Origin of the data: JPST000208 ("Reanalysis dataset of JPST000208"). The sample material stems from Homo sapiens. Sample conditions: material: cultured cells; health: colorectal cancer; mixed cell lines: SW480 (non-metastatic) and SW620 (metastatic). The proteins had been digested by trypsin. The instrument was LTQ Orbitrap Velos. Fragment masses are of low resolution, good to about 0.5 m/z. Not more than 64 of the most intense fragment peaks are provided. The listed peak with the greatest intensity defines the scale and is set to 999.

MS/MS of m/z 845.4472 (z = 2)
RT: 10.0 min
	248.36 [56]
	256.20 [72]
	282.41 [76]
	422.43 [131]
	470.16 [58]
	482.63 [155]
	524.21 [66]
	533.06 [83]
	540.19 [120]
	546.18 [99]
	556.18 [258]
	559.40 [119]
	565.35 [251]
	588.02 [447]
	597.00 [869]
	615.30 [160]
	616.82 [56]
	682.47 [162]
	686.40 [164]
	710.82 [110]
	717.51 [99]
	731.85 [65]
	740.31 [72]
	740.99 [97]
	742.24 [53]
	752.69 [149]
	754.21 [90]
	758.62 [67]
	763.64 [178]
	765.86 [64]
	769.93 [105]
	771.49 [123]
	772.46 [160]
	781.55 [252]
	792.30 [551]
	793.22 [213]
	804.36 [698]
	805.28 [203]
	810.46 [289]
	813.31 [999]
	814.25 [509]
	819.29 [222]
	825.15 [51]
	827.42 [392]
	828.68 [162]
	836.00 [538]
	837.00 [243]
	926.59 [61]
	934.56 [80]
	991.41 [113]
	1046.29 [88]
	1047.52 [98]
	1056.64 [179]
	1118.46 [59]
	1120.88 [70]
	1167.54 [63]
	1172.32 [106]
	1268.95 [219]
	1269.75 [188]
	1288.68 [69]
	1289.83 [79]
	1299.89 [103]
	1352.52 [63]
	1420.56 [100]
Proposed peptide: GLVLDHGARHPDM(ox)KK (firm)
Molecular formula: C72H120N24O21S | Theoretical neutral mass: 1688.8781 Da | Share of listed intensity explained: 23% | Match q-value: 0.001 | Precursor neutral mass: 1688.880 Da
Fragment annotation: 422.43 [y3], 588.02 [y10-H2O^2+], 597.00 [y10^2+], 763.64 [b8], 771.49 [y6], 836.00 [precursor-H2O^2+], 1056.64 [b10], 1268.95 [b12], 1289.83 [y11-H2O]